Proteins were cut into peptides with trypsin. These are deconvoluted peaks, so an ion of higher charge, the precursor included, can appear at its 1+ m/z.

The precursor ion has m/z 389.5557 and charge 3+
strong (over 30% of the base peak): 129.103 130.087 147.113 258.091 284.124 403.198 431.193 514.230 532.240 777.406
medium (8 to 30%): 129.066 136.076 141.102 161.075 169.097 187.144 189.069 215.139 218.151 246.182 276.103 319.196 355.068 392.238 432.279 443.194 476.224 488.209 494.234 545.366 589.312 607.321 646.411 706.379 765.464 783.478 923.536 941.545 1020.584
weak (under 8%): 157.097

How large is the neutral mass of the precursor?
1165.645 Da, found by subtracting 1.00728 from the m/z and multiplying the difference by 3.

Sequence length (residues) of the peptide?
12 residues long.

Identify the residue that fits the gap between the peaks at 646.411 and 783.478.
For a gap of 137.067, the match is histidine (H), with residue mass 137.059.

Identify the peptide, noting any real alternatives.
GAPSAHTLITAK
Match probability: 0.99

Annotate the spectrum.
129.07 = b2+, 129.10 = y1-H2O+, 130.09 = y1-NH3+, 147.11 = y1+, 218.15 = y2+, 319.20 = y3+, 392.24 = y7++, 432.28 = y4+, 494.23 = int PSAHT, 545.37 = y5+, 607.32 = int PSAHTL, 646.41 = y6+, 765.46 = y7-H2O+, 783.48 = y7+, 923.54 = y9-H2O+, 941.55 = y9+, 1020.58 = y10-H2O+

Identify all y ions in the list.
y1, y2, y3, y4, y5, y6, y7 and y9.